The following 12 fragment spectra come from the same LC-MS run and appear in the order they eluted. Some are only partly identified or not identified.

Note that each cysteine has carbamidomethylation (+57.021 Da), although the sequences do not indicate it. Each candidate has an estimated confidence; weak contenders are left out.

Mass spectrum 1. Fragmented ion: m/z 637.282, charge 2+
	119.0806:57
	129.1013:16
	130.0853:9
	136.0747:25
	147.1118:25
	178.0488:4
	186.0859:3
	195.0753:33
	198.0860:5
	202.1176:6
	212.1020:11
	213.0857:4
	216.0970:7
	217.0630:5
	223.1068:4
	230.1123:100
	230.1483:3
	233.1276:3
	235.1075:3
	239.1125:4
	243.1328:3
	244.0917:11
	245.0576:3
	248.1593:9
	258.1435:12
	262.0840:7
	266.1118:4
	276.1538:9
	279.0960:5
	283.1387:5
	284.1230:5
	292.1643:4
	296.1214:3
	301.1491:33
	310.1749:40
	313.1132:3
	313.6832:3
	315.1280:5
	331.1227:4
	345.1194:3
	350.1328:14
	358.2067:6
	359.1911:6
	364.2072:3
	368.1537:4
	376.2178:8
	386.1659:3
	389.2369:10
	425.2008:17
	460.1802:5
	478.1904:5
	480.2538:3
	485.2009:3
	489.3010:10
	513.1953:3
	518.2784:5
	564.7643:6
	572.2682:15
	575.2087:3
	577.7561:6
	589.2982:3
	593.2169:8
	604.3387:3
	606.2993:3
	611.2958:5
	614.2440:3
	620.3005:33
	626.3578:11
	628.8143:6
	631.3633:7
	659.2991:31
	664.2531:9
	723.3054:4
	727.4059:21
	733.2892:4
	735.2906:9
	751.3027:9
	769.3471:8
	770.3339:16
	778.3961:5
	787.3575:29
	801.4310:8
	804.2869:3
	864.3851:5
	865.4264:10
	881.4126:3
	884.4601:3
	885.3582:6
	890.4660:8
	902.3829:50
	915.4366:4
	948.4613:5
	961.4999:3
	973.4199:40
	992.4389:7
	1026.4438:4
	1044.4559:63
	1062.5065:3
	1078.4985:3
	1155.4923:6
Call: TQAAN[Deamidated]QSFDYK - 0.99
Protein's organism: Flavobacterium johnsoniae
Neutral mass: 1272.549 Da
Order not shown by the fragments: T1-Q2
Fragment matches: y(1)-18 at 129.1013, y(1)-17 at 130.0853, immonium Y at 136.0747, y(1) at 147.1118, int QS-18 at 198.0860, a(2) at 202.1176, b(2)-18 at 212.1020, b(2)-17 at 213.0857, int QS at 216.0970, b(2) at 230.1123, int SF at 235.1075, int N[Deamidated]Q at 244.0917, int DY at 279.0960, b(3)-18 at 283.1387, b(3)-17 at 284.1230, y(2)-18 at 292.1643, b(3) at 301.1491, y(2) at 310.1749, int N[Deamidated]QS-18 at 313.1132, int AN[Deamidated]Q at 315.1280, int N[Deamidated]QS at 331.1227, int SFD at 350.1328, int QAAN[Deamidated] at 386.1659, y(3) at 425.2008, int N[Deamidated]QSF at 478.1904, int SFDY at 513.1953, y(4) at 572.2682, y(10)-18^2 at 577.7561, y(5) at 659.2991, y(6)-18 at 769.3471, y(6)-17 at 770.3339, y(6) at 787.3575, y(7)-17 at 885.3582, y(7) at 902.3829, y(8) at 973.4199, y(9)-18 at 1026.4438, y(9) at 1044.4559, y(10)-17 at 1155.4923

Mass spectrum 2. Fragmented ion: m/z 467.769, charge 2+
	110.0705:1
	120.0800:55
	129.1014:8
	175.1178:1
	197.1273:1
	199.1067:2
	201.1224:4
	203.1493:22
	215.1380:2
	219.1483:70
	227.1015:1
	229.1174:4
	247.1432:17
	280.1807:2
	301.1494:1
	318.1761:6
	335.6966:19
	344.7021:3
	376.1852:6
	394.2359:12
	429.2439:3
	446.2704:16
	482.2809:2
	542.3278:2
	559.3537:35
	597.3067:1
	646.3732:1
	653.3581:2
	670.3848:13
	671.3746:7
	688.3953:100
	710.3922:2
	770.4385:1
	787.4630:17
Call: FVELKDR[Dimethyl] - 0.90
Protein's organism: Flavobacterium johnsoniae
Neutral mass: 933.523 Da
Order not shown by the fragments: none
Fragment matches: immonium F at 120.0800, int VE-28 at 201.1224, y(1) at 203.1493, a(2) at 219.1483, int VE at 229.1174, b(2) at 247.1432, y(4)^2 at 280.1807, y(2)-17 at 301.1494, y(2) at 318.1761, y(5)-18^2 at 335.6966, y(5)^2 at 344.7021, b(3) at 376.1852, y(6)^2 at 394.2359, y(3)-17 at 429.2439, y(3) at 446.2704, y(4)-17 at 542.3278, y(4) at 559.3537, y(5)-18 at 670.3848, y(5)-17 at 671.3746, y(5) at 688.3953, y(6)-17 at 770.4385, y(6) at 787.4630

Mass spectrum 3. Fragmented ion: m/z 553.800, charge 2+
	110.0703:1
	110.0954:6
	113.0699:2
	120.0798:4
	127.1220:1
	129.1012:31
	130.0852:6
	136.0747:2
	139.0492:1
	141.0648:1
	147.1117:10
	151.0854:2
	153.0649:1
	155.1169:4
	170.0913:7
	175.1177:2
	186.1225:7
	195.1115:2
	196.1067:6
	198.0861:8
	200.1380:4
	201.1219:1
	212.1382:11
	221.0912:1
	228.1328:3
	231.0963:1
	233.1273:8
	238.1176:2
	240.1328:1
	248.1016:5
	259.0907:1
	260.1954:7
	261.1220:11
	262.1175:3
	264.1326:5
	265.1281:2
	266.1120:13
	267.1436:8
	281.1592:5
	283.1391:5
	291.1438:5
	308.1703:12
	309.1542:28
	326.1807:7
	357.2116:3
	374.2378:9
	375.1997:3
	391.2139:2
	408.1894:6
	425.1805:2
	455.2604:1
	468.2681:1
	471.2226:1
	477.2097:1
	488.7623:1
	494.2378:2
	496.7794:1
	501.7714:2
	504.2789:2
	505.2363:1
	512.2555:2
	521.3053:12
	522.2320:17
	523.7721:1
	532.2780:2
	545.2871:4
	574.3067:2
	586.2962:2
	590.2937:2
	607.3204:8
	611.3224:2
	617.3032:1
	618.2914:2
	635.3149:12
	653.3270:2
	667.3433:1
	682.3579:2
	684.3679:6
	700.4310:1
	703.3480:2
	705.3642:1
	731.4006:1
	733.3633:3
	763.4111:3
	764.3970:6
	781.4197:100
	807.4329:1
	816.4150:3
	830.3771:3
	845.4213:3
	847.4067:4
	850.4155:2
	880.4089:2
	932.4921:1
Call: [Delta:H(2)C(2)]-NGKPYFNLK - 0.85
Protein's organism: Flavobacterium johnsoniae
Neutral mass: 1105.585 Da
Order not shown by the fragments: none
Fragment matches: a(1) at 113.0699, immonium F at 120.0798, y(1)-18 at 129.1012, y(1)-17 at 130.0852, immonium Y at 136.0747, b(1) at 141.0648, y(1) at 147.1117, a(2) at 170.0913, int GK at 186.1225, b(2) at 198.0861, int NL-28 at 200.1380, int NL at 228.1328, int PY-28 at 233.1273, y(2) at 260.1954, int PY at 261.1220, int FN at 262.1175, b(3)-18 at 308.1703, b(3)-17 at 309.1542, b(3) at 326.1807, y(3)-17 at 357.2116, y(3) at 374.2378, int FNL at 375.1997, y(6)^2 at 391.2139, int PYF at 408.1894, int YFN at 425.1805, y(7)^2 at 455.2604, y(4)-17 at 504.2789, y(4) at 521.3053, int PYFN at 522.2320, p-17^2 at 545.2871, b(5) at 586.2962, int PYFNL at 635.3149, y(5)-17 at 667.3433, y(5) at 684.3679, a(6) at 705.3642, b(6) at 733.3633, y(6)-17 at 764.3970, y(6) at 781.4197, b(7)-17 at 830.3771, b(7) at 847.4067

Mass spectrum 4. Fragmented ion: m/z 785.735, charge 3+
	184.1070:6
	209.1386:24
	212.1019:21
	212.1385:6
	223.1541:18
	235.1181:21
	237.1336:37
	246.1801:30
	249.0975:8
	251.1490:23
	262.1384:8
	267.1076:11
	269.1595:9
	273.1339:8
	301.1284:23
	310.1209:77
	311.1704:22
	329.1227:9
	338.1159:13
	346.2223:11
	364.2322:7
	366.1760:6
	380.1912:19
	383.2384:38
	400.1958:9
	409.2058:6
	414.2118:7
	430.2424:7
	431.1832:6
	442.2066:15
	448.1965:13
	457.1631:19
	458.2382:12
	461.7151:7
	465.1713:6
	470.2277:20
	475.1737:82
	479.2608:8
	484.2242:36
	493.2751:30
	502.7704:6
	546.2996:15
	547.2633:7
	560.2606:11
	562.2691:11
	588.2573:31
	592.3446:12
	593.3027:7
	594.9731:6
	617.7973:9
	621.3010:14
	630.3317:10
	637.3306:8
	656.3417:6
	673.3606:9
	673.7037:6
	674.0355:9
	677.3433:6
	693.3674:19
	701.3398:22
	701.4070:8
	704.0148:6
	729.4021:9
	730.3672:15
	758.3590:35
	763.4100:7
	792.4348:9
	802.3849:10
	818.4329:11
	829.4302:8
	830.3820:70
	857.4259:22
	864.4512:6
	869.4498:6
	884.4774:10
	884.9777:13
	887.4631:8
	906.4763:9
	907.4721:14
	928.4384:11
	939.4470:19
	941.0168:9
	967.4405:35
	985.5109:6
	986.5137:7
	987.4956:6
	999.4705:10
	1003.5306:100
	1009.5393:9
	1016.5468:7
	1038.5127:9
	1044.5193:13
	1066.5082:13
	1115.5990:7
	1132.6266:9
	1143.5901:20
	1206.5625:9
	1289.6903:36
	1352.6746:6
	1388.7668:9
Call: [Carbamyl]-MYHLLEHVGTKPNVFYHVK - 0.80
Neutral mass: 2354.183 Da
Fragment matches: int PN-28 at 184.1070, int HV-28 at 209.1386, int PN at 212.1019, int HL-28 at 223.1541, int HV at 237.1336, y(2) at 246.1801, int EH-18 at 249.0975, int HL at 251.1490, int EH at 267.1076, int YH-28 at 273.1339, int YH at 301.1284, a(2) at 310.1209, int PNV at 311.1704, b(2) at 338.1159, int HLL at 364.2322, int EHV at 366.1760, int LEH at 380.1912, y(3) at 383.2384, int YHV at 400.1958, int YHL at 414.2118, int FYH at 448.1965, b(3)-18 at 457.1631, int PNVF at 458.2382, b(3) at 475.1737, int LEHV at 479.2608, b(7)^2 at 484.2242, int HLLE at 493.2751, y(4) at 546.2996, int VFYH at 547.2633, a(4) at 560.2606, b(9)^2 at 562.2691, b(4) at 588.2573, int PNVFY at 621.3010, y(5) at 693.3674, b(5) at 701.3398, int PNVFYH at 758.3590, y(13)^2 at 763.4100, y(6) at 792.4348, a(6) at 802.3849, b(6) at 830.3820, y(15)^2 at 884.4774, y(15)^2+i at 884.9777, y(7) at 906.4763, a(7) at 939.4470, y(16)^2 at 941.0168, b(7) at 967.4405, y(8) at 1003.5306, y(17)^2 at 1009.5393, a(8) at 1038.5127, b(8) at 1066.5082, b(10)-18 at 1206.5625, y(11) at 1289.6903, b(11) at 1352.6746, y(12) at 1388.7668

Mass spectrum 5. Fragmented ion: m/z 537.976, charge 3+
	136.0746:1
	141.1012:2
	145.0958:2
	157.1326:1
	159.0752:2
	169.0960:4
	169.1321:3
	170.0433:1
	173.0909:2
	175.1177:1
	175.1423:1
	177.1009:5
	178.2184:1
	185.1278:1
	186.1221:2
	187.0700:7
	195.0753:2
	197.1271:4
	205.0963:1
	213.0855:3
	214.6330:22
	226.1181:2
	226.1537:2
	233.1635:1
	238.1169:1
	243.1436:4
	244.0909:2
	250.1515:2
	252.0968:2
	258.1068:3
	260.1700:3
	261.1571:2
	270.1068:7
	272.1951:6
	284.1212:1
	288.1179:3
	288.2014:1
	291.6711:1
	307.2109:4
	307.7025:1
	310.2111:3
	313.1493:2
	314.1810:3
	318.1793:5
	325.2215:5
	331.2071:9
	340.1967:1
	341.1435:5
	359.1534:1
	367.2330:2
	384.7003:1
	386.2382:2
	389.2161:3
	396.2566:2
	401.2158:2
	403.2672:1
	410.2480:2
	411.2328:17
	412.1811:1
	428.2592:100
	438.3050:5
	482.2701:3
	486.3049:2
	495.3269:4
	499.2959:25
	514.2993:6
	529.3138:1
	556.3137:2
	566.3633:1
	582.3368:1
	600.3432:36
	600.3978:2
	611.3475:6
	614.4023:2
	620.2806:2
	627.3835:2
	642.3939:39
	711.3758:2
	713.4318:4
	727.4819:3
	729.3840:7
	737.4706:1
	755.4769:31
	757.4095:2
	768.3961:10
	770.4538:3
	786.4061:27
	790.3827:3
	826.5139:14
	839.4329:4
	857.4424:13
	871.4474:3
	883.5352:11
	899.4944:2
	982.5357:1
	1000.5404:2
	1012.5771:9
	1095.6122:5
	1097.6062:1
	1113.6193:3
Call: KPVIGFIAGETAPAGR[Dimethyl] - 0.85
Protein's organism: Flavobacterium johnsoniae
Neutral mass: 1610.906 Da
Order not shown by the fragments: K1-P2, G15-R16
Fragment matches: int AP-28 at 141.1012, int TA-28 at 145.0958, int IA-28 at 157.1326, int GE-28 at 159.0752, int AP at 169.0960, int PV-28 at 169.1321, int TA at 173.0909, int GF-28 at 177.1009, int IA at 185.1278, y(1)-17 at 186.1221, int GE at 187.0700, int PV at 197.1271, int GF at 205.0963, y(4)^2 at 214.6330, int PAG at 226.1181, b(2) at 226.1537, int FI-28 at 233.1635, y(2)-17 at 243.1436, y(5)^2 at 250.1515, int AGE at 258.1068, y(2) at 260.1700, int FI at 261.1571, int GET-18 at 270.1068, int GET at 288.1179, y(6)-18^2 at 291.6711, b(3)-18 at 307.2109, int PVI at 310.2111, y(3)-17 at 314.1810, int IGF at 318.1793, b(3) at 325.2215, y(3) at 331.2071, int AGET at 359.1534, int PVIG at 367.2330, y(8)-18^2 at 384.7003, int GFIA at 389.2161, y(4)-18 at 410.2480, y(4)-17 at 411.2328, y(4) at 428.2592, b(4) at 438.3050, y(5)-17 at 482.2701, b(5) at 495.3269, y(5) at 499.2959, int PVIGF at 514.2993, y(6)-18 at 582.3368, y(6) at 600.3432, a(6) at 614.4023, int PVIGFI at 627.3835, b(6) at 642.3939, y(7)-18 at 711.3758, a(7) at 727.4819, y(7) at 729.3840, b(7)-18 at 737.4706, b(7) at 755.4769, y(8)-18 at 768.3961, y(8) at 786.4061, b(8) at 826.5139, y(9)-18 at 839.4329, y(9) at 857.4424, b(9) at 883.5352, b(10) at 1012.5771, b(11)-18 at 1095.6122, b(11) at 1113.6193

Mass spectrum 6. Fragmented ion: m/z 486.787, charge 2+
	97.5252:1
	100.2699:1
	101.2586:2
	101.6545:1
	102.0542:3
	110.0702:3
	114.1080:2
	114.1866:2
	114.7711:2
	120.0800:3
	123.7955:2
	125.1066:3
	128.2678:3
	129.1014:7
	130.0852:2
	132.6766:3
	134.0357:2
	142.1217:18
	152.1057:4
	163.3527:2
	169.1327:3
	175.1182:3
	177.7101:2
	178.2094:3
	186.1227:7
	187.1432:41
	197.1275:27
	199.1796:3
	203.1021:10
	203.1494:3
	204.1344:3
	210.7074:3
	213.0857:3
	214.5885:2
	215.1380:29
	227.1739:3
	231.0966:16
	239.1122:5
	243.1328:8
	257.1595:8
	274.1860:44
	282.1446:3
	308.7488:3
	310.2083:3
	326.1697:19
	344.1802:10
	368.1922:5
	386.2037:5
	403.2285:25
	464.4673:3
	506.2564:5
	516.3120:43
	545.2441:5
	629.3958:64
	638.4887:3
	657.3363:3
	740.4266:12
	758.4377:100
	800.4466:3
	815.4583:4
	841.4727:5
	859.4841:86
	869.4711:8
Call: ITELLEAR[Dimethyl] - 0.90
Protein's organism: Flavobacterium johnsoniae
Neutral mass: 971.559 Da
Order not shown by the fragments: none
Fragment matches: immonium E at 102.0542, y(1)-17 at 186.1227, a(2) at 187.1432, b(2)-18 at 197.1275, int LL-28 at 199.1796, int TE-28 at 203.1021, y(1) at 203.1494, int TE-18 at 213.0857, b(2) at 215.1380, int LL at 227.1739, int TE at 231.0966, int EL at 243.1328, y(2)-17 at 257.1595, y(2) at 274.1860, b(3)-18 at 326.1697, b(3) at 344.1802, y(3)-17 at 386.2037, y(3) at 403.2285, y(4) at 516.3120, y(5) at 629.3958, y(6)-18 at 740.4266, y(6) at 758.4377, y(7)-18 at 841.4727, y(7) at 859.4841

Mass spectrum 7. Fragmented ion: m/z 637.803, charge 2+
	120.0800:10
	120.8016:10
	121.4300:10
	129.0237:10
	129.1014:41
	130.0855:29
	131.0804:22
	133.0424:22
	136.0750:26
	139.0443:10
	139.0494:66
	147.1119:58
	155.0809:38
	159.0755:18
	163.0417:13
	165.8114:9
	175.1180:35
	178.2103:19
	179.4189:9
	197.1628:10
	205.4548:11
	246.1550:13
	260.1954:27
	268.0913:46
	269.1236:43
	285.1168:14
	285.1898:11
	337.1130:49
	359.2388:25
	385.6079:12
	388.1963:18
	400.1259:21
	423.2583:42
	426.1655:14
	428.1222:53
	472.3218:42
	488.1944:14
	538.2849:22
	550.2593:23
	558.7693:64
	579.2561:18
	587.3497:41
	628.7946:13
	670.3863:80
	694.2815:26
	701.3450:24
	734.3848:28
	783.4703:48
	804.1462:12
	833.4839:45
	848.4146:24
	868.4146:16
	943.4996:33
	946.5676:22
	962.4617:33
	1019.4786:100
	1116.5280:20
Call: GTPGNFYDYLK - 0.99
Protein's organism: Flavobacterium johnsoniae
Neutral mass: 1273.591 Da
Order not shown by the fragments: G1-T2
Fragment matches: immonium F at 120.0800, y(1)-18 at 129.1014, y(1)-17 at 130.0855, a(2) at 131.0804, immonium Y at 136.0750, y(1) at 147.1119, b(2) at 159.0755, y(2) at 260.1954, int PGN at 269.1236, y(3) at 423.2583, int FYD at 426.1655, y(4) at 538.2849, y(9)-17^2 at 550.2593, y(9)^2 at 558.7693, int PGNFY at 579.2561, p-18^2 at 628.7946, int PGNFYD at 694.2815, y(5) at 701.3450, y(6) at 848.4146, y(7) at 962.4617, y(8) at 1019.4786, y(9) at 1116.5280

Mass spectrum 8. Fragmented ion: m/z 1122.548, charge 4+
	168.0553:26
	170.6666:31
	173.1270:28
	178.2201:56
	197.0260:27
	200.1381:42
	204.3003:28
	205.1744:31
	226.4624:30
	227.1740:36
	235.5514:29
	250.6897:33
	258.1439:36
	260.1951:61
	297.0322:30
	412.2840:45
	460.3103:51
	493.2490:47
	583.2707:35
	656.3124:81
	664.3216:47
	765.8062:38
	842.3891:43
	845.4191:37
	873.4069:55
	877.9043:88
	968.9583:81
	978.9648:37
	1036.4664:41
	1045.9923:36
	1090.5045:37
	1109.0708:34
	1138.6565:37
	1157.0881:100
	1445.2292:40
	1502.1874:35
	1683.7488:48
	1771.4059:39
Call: AGLNHYKPIDM[Oxidation]ANIYN[Deamidated]DLNPPQNDALHYQLYENAVTVLK - 0.20; alternatively AGLNHYKPIDM[Oxidation]ANIYNDLN[Deamidated]PPQNDALHYQLYENAVTVLK - 0.20; alternatively AGLNHYKPIDM[Oxidation]AN[Deamidated]IYNDLNPPQNDALHYQLYENAVTVLK - 0.15
Neutral mass: 4486.163 Da
Fragment matches (first sequence): y(2) at 260.1951, y(4) at 460.3103, b(5) at 493.2490, b(6) at 656.3124, b(12)^2 at 664.3216, y(20)^2 at 1157.0881

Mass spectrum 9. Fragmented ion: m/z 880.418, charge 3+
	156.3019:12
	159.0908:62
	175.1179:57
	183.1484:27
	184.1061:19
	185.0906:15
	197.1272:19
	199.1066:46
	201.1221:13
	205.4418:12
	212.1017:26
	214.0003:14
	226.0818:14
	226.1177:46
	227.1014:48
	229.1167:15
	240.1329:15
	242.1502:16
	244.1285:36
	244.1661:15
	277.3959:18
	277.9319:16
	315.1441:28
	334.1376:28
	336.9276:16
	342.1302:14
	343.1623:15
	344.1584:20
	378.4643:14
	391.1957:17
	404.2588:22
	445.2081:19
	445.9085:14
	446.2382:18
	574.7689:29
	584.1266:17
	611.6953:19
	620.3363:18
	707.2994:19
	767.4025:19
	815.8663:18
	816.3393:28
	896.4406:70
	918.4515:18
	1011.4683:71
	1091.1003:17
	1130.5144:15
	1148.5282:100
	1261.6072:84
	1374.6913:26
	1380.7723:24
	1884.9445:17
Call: KDPEFGEFWQIIHDEFSETKR via the M+1 peak - 0.99
Protein's organism: Flavobacterium johnsoniae
Neutral mass: 2638.232 Da (M+1 peak)
Order not shown by the fragments: K1-D2, P3-E7, F8-Q10, S17-E18, T19-K20
Fragment matches: immonium W at 159.0908, y(1) at 175.1179, b(2)-18 at 226.1177, b(2)-17 at 227.1014, int QI at 242.1502, b(2) at 244.1285, int WQ at 315.1441, int EFG at 334.1376, int DPE at 342.1302, y(3) at 404.2588, y(9)^2 at 574.7689, y(5) at 620.3363, int PEFGEF at 707.2994, y(6) at 767.4025, y(7) at 896.4406, y(14)^2 at 918.4515, y(8) at 1011.4683, y(9)-18 at 1130.5144, y(9) at 1148.5282, y(10) at 1261.6072, y(11) at 1374.6913

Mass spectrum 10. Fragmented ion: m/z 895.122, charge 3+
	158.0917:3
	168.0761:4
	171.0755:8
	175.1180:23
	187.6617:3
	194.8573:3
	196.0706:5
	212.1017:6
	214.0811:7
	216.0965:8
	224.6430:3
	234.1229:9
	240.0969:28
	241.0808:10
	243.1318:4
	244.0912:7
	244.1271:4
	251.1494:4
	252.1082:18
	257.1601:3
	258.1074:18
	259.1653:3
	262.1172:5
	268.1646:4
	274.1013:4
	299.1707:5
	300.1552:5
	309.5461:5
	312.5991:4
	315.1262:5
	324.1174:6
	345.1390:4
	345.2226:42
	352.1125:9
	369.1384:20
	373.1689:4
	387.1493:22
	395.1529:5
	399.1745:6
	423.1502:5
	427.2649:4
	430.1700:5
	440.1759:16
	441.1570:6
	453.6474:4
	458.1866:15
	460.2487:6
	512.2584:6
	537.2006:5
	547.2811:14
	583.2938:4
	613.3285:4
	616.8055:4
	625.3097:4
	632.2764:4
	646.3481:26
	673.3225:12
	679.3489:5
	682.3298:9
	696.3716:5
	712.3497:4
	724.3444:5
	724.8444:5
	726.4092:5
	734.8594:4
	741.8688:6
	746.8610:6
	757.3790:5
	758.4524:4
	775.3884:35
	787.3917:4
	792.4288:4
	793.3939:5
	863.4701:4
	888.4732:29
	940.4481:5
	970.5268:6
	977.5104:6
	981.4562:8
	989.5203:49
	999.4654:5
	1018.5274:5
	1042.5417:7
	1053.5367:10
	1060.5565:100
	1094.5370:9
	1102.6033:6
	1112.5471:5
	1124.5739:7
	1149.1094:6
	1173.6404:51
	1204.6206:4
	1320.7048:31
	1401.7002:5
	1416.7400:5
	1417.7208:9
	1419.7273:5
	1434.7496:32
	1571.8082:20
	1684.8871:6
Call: [Acetyl]-TNEAIDKNAIHNFIATLEVSDAVR - 0.85
Protein's organism: Flavobacterium johnsoniae
Neutral mass: 2682.344 Da
Order not shown by the fragments: T1-N2, I5-A9, A22-V23
Fragment matches: y(1)-17 at 158.0917, y(1) at 175.1180, int NE-28 at 216.0965, int NF-28 at 234.1229, b(2)-18 at 240.0969, b(2)-17 at 241.0808, int LE at 243.1318, int NE at 244.0912, int DK at 244.1271, int IH at 251.1494, int HN at 252.1082, y(2)-17 at 257.1601, b(2) at 258.1074, int NF at 262.1172, int SDA at 274.1013, int NAI at 299.1707, int AID at 300.1552, int NEA at 315.1262, y(3) at 345.2226, b(3)-18 at 369.1384, int VSDA at 373.1689, b(3) at 387.1493, int HNF at 399.1745, int KNAI at 427.2649, b(4)-18 at 440.1759, b(4)-17 at 441.1570, b(4) at 458.1866, y(4) at 460.2487, int IHNF at 512.2584, y(5) at 547.2811, b(11)^2 at 625.3097, y(6) at 646.3481, b(12)-18^2 at 673.3225, b(12)^2 at 682.3298, b(13)-18^2 at 746.8610, y(7)-18 at 757.3790, y(7) at 775.3884, y(8) at 888.4732, b(9)-18 at 981.4562, y(9) at 989.5203, b(9) at 999.4654, y(10)-18 at 1042.5417, y(10) at 1060.5565, b(10)-18 at 1094.5370, b(10) at 1112.5471, y(21)^2 at 1149.1094, y(11) at 1173.6404, y(22)-18^2 at 1204.6206, y(12) at 1320.7048, y(13)-18 at 1416.7400, y(13)-17 at 1417.7208, y(13) at 1434.7496, y(14) at 1571.8082, y(15) at 1684.8871

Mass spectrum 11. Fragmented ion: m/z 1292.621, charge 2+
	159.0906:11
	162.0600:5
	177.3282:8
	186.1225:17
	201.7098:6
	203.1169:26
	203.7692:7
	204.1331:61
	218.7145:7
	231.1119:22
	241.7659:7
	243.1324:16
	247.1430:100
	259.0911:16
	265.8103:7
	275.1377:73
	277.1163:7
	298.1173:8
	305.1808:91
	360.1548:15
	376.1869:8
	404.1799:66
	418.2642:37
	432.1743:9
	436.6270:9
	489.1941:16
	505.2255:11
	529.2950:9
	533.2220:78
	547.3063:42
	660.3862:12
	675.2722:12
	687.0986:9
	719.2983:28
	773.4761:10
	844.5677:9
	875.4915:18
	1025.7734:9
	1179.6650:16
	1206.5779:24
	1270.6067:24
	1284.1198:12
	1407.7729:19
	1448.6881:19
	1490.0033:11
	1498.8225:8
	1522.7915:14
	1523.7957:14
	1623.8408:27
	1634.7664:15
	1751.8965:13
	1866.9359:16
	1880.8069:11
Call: [Delta:H(2)C(2)]-TFEEWNQTDDLRSYLIEITGK - 0.90
Protein's organism: Flavobacterium johnsoniae
Neutral mass: 2583.227 Da
Order not shown by the fragments: T1-F2, D10-L11, R12-Y14, G20-K21
Fragment matches: immonium W at 159.0906, y(2)-18 at 186.1225, y(2) at 204.1331, int IE at 243.1324, a(2) at 247.1430, int EE at 259.0911, b(2) at 275.1377, int FE at 277.1163, y(3) at 305.1808, a(3) at 376.1869, b(3) at 404.1799, y(4) at 418.2642, a(4) at 505.2255, y(5)-18 at 529.2950, b(4) at 533.2220, y(5) at 547.3063, y(6) at 660.3862, b(5) at 719.2983, y(7) at 773.4761, y(10) at 1179.6650, p-17^2 at 1284.1198, y(12) at 1407.7729, y(13) at 1522.7915, y(13)+i at 1523.7957, y(14) at 1623.8408, y(15) at 1751.8965

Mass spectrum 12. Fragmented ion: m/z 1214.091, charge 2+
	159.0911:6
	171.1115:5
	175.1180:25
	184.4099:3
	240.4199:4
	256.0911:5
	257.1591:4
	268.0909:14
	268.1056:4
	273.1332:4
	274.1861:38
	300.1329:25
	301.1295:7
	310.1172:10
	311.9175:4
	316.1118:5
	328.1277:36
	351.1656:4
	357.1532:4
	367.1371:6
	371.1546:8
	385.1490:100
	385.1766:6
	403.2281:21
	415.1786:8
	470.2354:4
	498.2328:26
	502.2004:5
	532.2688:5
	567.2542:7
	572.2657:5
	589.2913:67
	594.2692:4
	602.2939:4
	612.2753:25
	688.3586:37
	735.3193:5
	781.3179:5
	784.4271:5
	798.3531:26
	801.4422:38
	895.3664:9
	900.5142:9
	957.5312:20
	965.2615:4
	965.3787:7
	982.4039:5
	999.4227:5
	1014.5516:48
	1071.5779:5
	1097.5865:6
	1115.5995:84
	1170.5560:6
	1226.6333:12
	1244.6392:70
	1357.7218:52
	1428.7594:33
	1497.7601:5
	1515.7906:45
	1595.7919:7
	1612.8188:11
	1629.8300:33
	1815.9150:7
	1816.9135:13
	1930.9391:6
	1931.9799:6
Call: [Delta:H(2)C(2)]-DWGLNWNSALETGGVLVGEEVR - 0.80
Neutral mass: 2426.167 Da
Fragment matches: immonium W at 159.0911, int GL at 171.1115, y(1) at 175.1180, y(2)-17 at 257.1591, int NW-28 at 273.1332, y(2) at 274.1861, a(2) at 300.1329, int NW at 301.1295, b(2)-18 at 310.1172, int GEE at 316.1118, b(2) at 328.1277, a(3) at 357.1532, b(3)-18 at 367.1371, b(3) at 385.1490, y(3) at 403.2281, int VGEE at 415.1786, a(4) at 470.2354, b(4) at 498.2328, int NWNS at 502.2004, y(4) at 532.2688, y(5)-17 at 572.2657, y(5) at 589.2913, b(5)-18 at 594.2692, b(5) at 612.2753, y(6) at 688.3586, b(6) at 798.3531, y(7) at 801.4422, b(7)-17 at 895.3664, y(8) at 900.5142, y(9) at 957.5312, b(8)-17 at 982.4039, b(8) at 999.4227, y(10) at 1014.5516, y(11)-18 at 1097.5865, y(11) at 1115.5995, y(12)-18 at 1226.6333, y(12) at 1244.6392, y(13) at 1357.7218, y(14) at 1428.7594, y(15) at 1515.7906, y(16)-17 at 1612.8188, y(16) at 1629.8300, y(17) at 1815.9150, y(17)+i at 1816.9135

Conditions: Sample source (organism): Flavobacterium johnsoniae UW101. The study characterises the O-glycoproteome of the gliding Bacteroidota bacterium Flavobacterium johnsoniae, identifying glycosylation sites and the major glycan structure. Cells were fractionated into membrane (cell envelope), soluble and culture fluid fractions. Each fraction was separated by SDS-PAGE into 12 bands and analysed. Experimental condition: strain: UW101; material: soluble fraction; extract: SDS-PAGE gel bands, trypsin digest. Digest: trypsin. Spectra from Orbitrap Fusion Lumos.